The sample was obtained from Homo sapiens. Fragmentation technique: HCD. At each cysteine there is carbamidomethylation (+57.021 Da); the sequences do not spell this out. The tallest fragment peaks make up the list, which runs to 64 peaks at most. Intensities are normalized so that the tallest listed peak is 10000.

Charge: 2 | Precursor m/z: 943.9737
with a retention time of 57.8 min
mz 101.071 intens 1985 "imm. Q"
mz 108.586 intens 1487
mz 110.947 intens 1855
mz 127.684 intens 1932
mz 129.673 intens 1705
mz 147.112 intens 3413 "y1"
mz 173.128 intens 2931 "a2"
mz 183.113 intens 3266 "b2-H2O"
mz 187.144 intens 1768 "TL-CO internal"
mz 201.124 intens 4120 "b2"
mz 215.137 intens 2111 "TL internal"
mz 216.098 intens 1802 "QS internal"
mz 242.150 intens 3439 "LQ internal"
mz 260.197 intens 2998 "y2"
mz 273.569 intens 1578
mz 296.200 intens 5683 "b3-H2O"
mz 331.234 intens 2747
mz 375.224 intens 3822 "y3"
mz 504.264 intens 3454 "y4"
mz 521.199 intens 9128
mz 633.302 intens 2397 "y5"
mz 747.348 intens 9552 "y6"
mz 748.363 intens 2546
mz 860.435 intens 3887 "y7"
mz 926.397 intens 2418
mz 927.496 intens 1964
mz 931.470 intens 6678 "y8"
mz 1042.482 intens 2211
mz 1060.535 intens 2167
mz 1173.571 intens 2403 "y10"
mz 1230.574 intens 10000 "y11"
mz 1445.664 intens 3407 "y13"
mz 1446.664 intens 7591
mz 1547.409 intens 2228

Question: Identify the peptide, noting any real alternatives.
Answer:
#1 VTLQSQGNQALNEEDIK | near certain

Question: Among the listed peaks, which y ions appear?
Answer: y1, y2, y3, y4, y5, y6, y7, y8, y10, y11 and y13.

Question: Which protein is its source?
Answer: Bile salt export pump (ABCB11, O95342), residues 654 to 670.

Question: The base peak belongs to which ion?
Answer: The identity of the m/z 1230.574 peak is y11: the last 11 residues (GNQALNEEDIK), charge 1+.